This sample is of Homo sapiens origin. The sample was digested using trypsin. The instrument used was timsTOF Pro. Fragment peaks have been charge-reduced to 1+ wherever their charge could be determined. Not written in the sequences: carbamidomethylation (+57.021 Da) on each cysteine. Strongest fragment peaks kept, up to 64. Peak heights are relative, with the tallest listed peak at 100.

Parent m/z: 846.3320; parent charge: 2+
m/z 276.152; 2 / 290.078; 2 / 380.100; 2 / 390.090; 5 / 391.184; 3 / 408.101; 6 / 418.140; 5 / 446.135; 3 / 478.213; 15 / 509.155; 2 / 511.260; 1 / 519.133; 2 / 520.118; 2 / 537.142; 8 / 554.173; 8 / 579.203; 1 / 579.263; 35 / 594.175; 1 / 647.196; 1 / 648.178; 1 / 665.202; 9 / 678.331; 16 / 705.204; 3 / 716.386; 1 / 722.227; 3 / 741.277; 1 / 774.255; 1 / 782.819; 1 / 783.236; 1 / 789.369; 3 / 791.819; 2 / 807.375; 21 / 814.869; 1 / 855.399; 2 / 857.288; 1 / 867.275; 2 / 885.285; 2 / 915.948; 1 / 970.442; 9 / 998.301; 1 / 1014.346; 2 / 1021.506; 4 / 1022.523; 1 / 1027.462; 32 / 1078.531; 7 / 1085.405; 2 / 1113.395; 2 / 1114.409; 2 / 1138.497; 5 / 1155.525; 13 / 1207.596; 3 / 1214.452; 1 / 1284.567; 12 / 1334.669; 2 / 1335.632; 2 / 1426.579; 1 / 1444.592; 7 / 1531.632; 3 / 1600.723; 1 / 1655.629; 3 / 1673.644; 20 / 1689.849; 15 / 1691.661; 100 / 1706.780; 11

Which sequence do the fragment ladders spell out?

The neutral mass is 1690.649 Da for the 2+ precursor at m/z 846.3320.

y series, C-terminal end first, starting from the mass of water plus a proton (19.018):
y2 276.152: +257.134 = a gap consistent with A + W, or E + K, or R + T
y3 391.184: +115.032 = D
y4 478.213: +87.029 = S
y5 579.263: +101.050 = T
y6 678.331: +99.068 = V
y7 807.375: +129.044 = E
y8 970.442: +163.067 = Y
y9 1027.462: +57.020 = G
y10 1155.525: +128.063 = Q
y11 1284.567: +129.042 = E
y12 1444.592: +160.025 = C(+57.02)
y13 1531.632: +87.040 = S
What is left from the last y ion to MH+: 160.02 = C(+57.02)

b series, read from the N-terminus, beginning at a proton (1.007):
b ion 408.101: +407.094 = an unassigned stretch
b ion 537.142: +129.041 = E
b ion 665.202: +128.060 = Q
b ion 722.227: +57.025 = G
b ion 885.285: +163.058 = Y
b ion 1014.346: +129.061 = E
b ion 1113.395: +99.049 = V
b ion 1214.452: +101.057 = T

That gives CSCEQGYEVTSD<257.134>; these steps do not settle the rest.

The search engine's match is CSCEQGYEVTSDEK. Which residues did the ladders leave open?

257.134: EK, 257.138 by calculation
Total: 1690.645 Da calculated, 1690.649 Da from the precursor.

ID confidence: 0.99
Ions assigned: 276.15 y2, 380.10 a3, 390.09 b3-H2O, 391.18 y3, 408.10 b3, 418.14 int. CEQ, 478.21 y4, 519.13 b4-H2O, 537.14 b4, 579.26 y5, 647.20 b5-H2O, 648.18 b5-NH3, 665.20 b5, 678.33 y6, 705.20 b6-NH3, 722.23 b6, 789.37 y7-H2O, 807.38 y7, 857.29 a7, 867.28 b7-H2O, 885.29 b7, 970.44 y8, 1014.35 b8, 1027.46 y9, 1085.41 a9, 1113.40 b9, 1138.50 y10-NH3, 1155.53 y10, 1214.45 b10, 1284.57 y11, 1426.58 y12-H2O, 1444.59 y12, 1531.63 y13, 1691.66 precursor